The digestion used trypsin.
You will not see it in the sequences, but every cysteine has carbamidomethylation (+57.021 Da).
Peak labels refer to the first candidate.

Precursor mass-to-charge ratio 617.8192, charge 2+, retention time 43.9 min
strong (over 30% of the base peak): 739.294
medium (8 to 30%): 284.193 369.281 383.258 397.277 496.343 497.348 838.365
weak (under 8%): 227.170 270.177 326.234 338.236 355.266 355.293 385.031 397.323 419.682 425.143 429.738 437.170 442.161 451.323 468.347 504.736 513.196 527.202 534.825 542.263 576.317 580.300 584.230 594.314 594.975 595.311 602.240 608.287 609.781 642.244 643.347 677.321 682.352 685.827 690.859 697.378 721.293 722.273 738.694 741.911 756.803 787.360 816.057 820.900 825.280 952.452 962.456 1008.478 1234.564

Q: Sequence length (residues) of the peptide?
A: Length: 12 residues.

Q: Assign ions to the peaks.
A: 227.170 = b2 | 270.177 = internal-GIV | 284.193 = b3 | 369.281 = a4 | 397.277 = b4 | 419.682 = y8^2 | 425.143 = y4-NH3 | 442.161 = y4 | 468.347 = a5 | 496.343 = b5 | 504.736 = y10^2 | 513.196 = y5 | 527.202 = internal-PEAND | 642.244 = y6 | 721.293 = y7-H2O | 722.273 = y7-NH3 | 739.294 = y7 | 838.365 = y8 | 1008.478 = y10

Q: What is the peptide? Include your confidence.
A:
* LLGIVPEANDGH (99%)

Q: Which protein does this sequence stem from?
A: Ectonucleotide pyrophosphatase/phosphodiesterase family member 7 (ENPP7, Q6UWV6, Homo sapiens), residues 394 to 405.

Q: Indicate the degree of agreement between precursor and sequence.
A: The mass error is -9.3 ppm, as the calculated m/z is 617.8250.